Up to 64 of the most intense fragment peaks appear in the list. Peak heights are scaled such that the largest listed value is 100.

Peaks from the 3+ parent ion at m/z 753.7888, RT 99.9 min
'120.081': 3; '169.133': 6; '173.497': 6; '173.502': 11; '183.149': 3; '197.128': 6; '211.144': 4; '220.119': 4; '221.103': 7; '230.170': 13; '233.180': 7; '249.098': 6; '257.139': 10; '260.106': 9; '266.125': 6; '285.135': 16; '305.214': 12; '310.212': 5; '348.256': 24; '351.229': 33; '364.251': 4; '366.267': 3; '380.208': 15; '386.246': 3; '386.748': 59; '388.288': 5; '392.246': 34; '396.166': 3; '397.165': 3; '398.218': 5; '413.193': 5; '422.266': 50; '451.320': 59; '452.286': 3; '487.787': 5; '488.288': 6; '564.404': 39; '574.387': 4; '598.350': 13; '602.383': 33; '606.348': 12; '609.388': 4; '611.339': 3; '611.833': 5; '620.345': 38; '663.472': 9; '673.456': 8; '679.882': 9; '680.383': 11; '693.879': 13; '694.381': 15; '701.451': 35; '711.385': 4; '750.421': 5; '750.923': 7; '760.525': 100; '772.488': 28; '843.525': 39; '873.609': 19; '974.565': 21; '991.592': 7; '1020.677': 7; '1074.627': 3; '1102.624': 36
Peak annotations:
451.320 → y1
564.404 → y2
663.472 → y3
760.525 → y4
873.609 → y5
1020.677 → y6
392.246 → b1
602.383 → b3
701.451 → b4
772.488 → b5
843.525 → b6
974.565 → b7
1102.624 → b8
620.345 → b9++
693.879 → b10++
750.421 → b11++
611.339 → b9-H2O++
611.833 → b9-NH3++
364.251 → a1
574.387 → a3
673.456 → a4
1074.627 → a8
169.133 → internal PV-CO
183.149 → internal PL-CO
197.128 → internal PV
211.144 → internal PL
257.139 → internal HF-CO
260.106 → internal MQ
266.125 → internal QH
285.135 → internal HF
310.212 → internal PLV
397.165 → internal MQH
398.218 → internal HFL
413.193 → internal QHF
452.286 → internal PLVAA
120.081 → Imm-F
305.214 → intact tag
694.381 → b10++ 13C
750.923 → b11++ 13C
Candidate peptides:
* [TMTpro]-SPLVAAMQHFLPVLK[TMTpro] | confident, 99%
Mods: a TMTpro tag on the N-terminus and a TMTpro tag on K15 | Elemental formula: C94[13C]14H177N21[15N]4O24S | Theoretical neutral mass: 2258.3470 Da | Backbone bonds with an ion: 13 of 14 | Precursor neutral mass: 2258.345 Da | Order not shown by the fragments: P2-L3

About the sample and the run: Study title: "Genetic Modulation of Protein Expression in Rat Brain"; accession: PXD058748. Sample organism: Rattus norvegicus. Conditions of this sample: material: whole brain. Proteolysis was carried out with trypsin. MS instrument: Orbitrap Fusion | fragmentation: HCD.